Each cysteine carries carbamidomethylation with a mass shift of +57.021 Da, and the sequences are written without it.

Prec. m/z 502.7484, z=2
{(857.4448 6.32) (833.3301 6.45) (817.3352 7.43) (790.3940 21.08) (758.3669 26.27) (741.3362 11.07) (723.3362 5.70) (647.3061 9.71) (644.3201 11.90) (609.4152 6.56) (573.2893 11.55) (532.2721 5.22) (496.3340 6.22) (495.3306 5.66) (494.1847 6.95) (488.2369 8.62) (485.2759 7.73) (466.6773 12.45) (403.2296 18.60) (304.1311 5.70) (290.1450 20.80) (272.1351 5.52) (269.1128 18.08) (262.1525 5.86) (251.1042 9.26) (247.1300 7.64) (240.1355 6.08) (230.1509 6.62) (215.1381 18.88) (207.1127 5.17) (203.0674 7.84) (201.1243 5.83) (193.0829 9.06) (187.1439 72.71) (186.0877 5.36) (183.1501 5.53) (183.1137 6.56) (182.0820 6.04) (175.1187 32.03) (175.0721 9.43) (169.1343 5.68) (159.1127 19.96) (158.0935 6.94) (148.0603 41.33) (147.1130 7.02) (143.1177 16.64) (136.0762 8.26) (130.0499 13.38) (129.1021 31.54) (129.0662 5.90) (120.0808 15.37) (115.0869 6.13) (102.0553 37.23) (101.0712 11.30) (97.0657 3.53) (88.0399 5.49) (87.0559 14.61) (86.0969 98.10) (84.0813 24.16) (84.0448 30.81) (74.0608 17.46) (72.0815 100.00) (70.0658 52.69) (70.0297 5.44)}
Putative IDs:
  KSDLEANVE (confidence 0.95)
Modifications: none; Formula: C41H69N11O18; Precursor mass error: +0.0 ppm; Share of listed intensity explained: 42%; Cleavages seen: 4 of 8; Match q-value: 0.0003; Observed mass: 1003.482 Da; Peptide ends: one end was not made by the enzyme
Peaks accounted for: 72.0815 is Imm-V; 86.0969 is Imm-L/I; 148.0603 is y1; 102.0553 is Imm-E; 84.0448 is Imm-E-18; 758.3669 is b7; 84.0813 is Imm-K-17; 87.0559 is Imm-N; 130.0499 is y1-18; 644.3201 is b6; 573.2893 is b5; 741.3362 is b7-17; 247.1300 is y2; 857.4448 is b8; 88.0399 is Imm-D

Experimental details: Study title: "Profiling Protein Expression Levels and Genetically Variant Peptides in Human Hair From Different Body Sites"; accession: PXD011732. Derived from Homo sapiens. The protease used was trypsin. For these measurements the instrument was Q Exactive and fragmentation was done by HCD.